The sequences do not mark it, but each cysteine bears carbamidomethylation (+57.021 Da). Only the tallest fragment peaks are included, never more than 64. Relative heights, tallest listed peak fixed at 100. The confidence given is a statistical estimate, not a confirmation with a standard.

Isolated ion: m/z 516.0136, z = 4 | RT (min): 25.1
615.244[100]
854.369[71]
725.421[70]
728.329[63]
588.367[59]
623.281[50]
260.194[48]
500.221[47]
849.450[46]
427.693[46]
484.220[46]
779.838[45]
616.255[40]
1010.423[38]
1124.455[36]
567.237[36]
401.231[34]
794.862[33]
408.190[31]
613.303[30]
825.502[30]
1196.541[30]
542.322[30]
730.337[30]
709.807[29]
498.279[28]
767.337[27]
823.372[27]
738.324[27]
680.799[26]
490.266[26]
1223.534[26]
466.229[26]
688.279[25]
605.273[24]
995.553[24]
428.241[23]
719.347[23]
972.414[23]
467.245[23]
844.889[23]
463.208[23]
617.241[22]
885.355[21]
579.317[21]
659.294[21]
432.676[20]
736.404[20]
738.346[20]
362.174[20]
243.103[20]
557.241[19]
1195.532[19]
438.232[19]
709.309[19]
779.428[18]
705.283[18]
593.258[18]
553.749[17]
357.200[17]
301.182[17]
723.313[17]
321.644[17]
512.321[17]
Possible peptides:
1. IMRPDDAN(-17.03)VAGNVHGGTILK | 0.35
Measured neutral mass: 2060.025 Da
Peak identities: {"y2": 260.194, "b3": 401.231, "b4": 498.279, "int(MRPD)": 500.221, "b11-NH3²⁺": 553.749, "y6": 588.367, "b5": 613.303, "y7": 725.421, "b6": 728.329, "b17²⁺": 844.889, "y10": 995.553}

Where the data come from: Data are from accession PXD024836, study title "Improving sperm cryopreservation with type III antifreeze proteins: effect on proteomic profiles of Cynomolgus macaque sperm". Sample details: organism: Macaca fascicularis; material: sperm. Proteins were digested with trypsin. For these measurements the instrument was timsTOF Pro.